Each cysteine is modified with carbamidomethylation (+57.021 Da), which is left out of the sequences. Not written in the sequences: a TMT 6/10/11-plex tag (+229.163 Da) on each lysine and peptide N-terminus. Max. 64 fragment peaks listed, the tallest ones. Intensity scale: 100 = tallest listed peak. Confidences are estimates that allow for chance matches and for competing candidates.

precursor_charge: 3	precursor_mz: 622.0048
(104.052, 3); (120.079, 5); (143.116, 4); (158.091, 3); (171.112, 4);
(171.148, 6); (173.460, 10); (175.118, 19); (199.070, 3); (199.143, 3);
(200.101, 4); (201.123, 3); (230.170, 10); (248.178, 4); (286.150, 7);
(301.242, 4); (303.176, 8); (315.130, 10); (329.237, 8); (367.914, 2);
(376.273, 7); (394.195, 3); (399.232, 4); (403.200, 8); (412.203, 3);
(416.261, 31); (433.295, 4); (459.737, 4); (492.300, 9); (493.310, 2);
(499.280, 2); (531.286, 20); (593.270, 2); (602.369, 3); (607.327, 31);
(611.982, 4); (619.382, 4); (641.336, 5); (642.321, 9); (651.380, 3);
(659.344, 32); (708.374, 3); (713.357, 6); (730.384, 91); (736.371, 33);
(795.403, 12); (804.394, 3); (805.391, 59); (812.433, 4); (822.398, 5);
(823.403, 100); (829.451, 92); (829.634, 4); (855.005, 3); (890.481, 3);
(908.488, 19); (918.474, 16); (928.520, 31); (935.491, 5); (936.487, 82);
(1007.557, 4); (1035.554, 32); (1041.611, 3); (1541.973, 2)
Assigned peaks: y1 +R at 175.118, y2 +Q at 303.176, y3 +L at 416.261, y4 +D at 531.286, y5 +Q at 659.344, y6 +A at 730.384, y7 +V at 829.451, y8 +V at 928.520, y9 +L at 1041.611, b1 +V at 329.237, b2 +Y at 492.300, b3 +D at 607.327, b4 +E at 736.371, b5 +S at 823.403, b6 +L at 936.487, b7 +V at 1035.554, y1-NH3 at 158.091, y2-NH3 at 286.150, y3-NH3 at 399.232, y5-H2O at 641.336, y5-NH3 at 642.321, y6-NH3 at 713.357, y7-NH3 at 812.433, b5-H2O at 805.391, b6-H2O at 918.474, a1 at 301.242, a4 at 708.374, a5 at 795.403, a6 at 908.488, a7 at 1007.557, internal-VA-CO at 143.116, internal-VA at 171.112, internal-VV-CO at 171.148, internal-VV at 199.143, internal-AQ at 200.101, internal-SL at 201.123, internal-AQD at 315.130, cleaved tag at 230.170
ID: VYDESLVVAQDLQR (99%)
Elemental formula: C79[13C]4H135N20[15N]O27 | Precursor mass error: -0.8 ppm | Share of listed intensity explained: 89% | Bonds covered: 13 of 13 | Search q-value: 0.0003 | Order taken from the database: none

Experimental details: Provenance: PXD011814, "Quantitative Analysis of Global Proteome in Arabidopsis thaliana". The sample was obtained from Arabidopsis thaliana. Sample conditions: material: seedling. Protease: trypsin. Peptides were fragmented with HCD and the spectra were recorded on Q Exactive.